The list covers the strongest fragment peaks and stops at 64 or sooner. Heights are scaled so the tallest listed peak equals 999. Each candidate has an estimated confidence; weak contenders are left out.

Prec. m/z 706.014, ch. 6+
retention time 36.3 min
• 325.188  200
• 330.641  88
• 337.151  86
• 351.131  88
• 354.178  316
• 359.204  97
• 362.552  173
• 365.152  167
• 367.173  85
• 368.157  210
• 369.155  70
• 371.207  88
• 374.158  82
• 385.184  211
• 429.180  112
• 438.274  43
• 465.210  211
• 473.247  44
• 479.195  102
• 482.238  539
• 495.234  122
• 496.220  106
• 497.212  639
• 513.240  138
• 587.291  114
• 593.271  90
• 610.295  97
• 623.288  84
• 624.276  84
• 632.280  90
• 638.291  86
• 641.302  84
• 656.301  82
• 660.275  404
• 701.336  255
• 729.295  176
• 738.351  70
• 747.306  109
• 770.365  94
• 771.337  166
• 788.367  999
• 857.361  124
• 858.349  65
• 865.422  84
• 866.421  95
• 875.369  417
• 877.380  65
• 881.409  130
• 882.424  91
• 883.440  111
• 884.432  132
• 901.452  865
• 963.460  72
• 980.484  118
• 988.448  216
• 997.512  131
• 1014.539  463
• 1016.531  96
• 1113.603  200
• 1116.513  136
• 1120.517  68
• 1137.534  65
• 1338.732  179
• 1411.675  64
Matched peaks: 788.367 y7, 901.452 y8, 497.212 b5, 482.238 int QQQP, 1014.539 y9, 875.369 b8, 660.275 b6, 354.178 int QQP, 701.336 y6, 988.448 b9, 385.184 int QQQ, 325.188 int PQV, 1113.603 y10, 1338.732 y12, 729.295 b7-H2O, 365.152 b4-H2O, 771.337 y7-NH3, 513.240 int QQQQ, 1116.513 b10, 884.432 y8-NH3, 997.512 y18²⁺, 857.361 b8-H2O, 587.291 y5, 429.180 b8-H2O²⁺, 883.440 y8-H2O, 747.306 b7, 479.195 b5-H2O, 359.204 y3, 770.365 y7-H2O, 632.280 a6, 330.641 b6²⁺, 374.158 b7²⁺, 656.301 int PQQQSS, 858.349 b8-NH3, 473.247 y4, 438.274 int PQVI
Putative peptide: HGSTNYSQLQQQQQQPQQQPQQQSSPQVIISNNNSPR
Posterior probability: 0.90
Formula: C174H276N60O64
Calculated mass: 4230.0187 Da
Intensity explained: 75%
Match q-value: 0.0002
From protein: PH domain-containing protein DDB_G0275795 (DDB_G0275795, Q1ZXL0)
Protein positions: 423-459
Observed mass: 4230.040 Da

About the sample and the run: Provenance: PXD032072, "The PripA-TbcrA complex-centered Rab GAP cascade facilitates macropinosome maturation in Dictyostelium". Organism(s): Dictyostelium discoideum. Enzyme: trypsin. Instrument: Q Exactive; fragmentation: HCD.